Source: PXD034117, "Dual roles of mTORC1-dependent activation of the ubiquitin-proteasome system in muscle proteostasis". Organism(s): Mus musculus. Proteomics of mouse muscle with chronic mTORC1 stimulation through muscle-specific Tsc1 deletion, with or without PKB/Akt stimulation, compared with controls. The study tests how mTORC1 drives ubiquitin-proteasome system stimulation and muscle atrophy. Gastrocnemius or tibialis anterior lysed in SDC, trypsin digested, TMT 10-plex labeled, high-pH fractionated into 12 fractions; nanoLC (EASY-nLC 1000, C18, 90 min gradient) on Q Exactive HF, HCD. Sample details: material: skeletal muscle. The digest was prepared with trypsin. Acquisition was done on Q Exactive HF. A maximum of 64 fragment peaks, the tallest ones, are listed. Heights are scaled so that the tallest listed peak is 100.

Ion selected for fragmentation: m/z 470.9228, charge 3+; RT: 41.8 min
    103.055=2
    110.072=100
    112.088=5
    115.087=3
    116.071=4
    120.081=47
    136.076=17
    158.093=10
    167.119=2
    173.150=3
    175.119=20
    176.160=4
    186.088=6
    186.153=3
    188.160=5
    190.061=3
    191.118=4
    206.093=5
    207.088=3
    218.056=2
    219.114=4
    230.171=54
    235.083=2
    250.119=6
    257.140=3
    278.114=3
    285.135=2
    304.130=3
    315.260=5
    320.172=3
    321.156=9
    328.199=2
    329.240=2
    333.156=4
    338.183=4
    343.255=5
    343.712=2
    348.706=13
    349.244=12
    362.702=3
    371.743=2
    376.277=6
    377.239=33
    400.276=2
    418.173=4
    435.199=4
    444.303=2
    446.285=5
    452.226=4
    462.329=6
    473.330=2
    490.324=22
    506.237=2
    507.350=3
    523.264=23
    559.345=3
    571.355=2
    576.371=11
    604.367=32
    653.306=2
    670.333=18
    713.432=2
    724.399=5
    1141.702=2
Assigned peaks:
m/z 110.07: imm H
m/z 230.17: whole tag
m/z 120.08: imm F
m/z 377.24: b1
m/z 604.37: b3
m/z 523.26: y4
m/z 490.32: b2
m/z 175.12: y1
m/z 670.33: y5
m/z 136.08: imm Y
m/z 349.24: a1
m/z 576.37: a3
m/z 158.09: y1-17
m/z 321.16: y2-17
m/z 462.33: a2
m/z 250.12: int NY-28
m/z 186.09: int AN
m/z 724.40: b4-17
m/z 112.09: imm R-17
m/z 338.18: y2
m/z 219.11: int FA
m/z 435.20: y3-17
m/z 452.23: y3
m/z 333.16: int FAN
m/z 191.12: int FA-28
m/z 320.17: y2-18
m/z 362.70: b4-17^2+
m/z 278.11: int NY
m/z 257.14: int HF-28
m/z 285.14: int HF
m/z 653.31: y5-17
m/z 506.24: y4-17
Rank 1: [+229.1629]-FLNHFANYR
Probability: 99%
PTMs: a TMT 6/10/11-plex tag on the N-terminus
Calculated mass: 1409.7407 Da
Precursor mass error: +4.1 ppm
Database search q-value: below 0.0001
Protein match: NADH dehydrogenase [ubiquinone] 1 alpha subcomplex subunit 9, mitochondrial (Ndufa9, Q9DC69)
Organism: Mus musculus
Order taken from the database: none